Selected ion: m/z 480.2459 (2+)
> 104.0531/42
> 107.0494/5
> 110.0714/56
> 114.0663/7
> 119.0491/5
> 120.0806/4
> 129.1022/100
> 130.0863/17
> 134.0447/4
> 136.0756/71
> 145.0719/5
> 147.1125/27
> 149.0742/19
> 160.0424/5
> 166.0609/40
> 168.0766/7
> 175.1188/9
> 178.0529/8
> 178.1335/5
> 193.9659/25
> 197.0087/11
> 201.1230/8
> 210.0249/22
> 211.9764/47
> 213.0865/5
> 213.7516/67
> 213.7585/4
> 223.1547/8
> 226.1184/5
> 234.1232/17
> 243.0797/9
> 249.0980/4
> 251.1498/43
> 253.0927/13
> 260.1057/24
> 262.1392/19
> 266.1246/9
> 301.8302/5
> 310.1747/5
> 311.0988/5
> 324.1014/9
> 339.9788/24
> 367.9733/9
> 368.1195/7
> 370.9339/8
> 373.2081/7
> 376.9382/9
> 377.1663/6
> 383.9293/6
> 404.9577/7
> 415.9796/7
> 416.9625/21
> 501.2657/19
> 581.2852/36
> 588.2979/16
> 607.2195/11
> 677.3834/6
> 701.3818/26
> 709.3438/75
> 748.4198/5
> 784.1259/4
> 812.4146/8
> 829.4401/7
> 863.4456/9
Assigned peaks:
ion	m/z
imm M	104.0531
imm H	110.0714
imm F	120.0806
y1	175.1188
a2	223.1547
b2	251.1498
y5	581.2852
y6	709.3438
Putative peptide: IHQGFMAR [85%]
PTMs: none
Precursor error: -3.6 ppm
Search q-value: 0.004
From protein: Slr1102 protein (slr1102, P72746)
Position in protein: 779-786
Organism: Synechocystis sp.
Measured neutral mass: 958.477 Da
Order not shown by the fragments: I1-H2, G4-A7

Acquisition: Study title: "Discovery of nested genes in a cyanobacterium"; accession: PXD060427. Sample from Synechocystis sp. PCC 6803. The proteins underwent trypsin digestion. Measured on Q Exactive HF. Note that fragments of known charge are reported as if singly charged.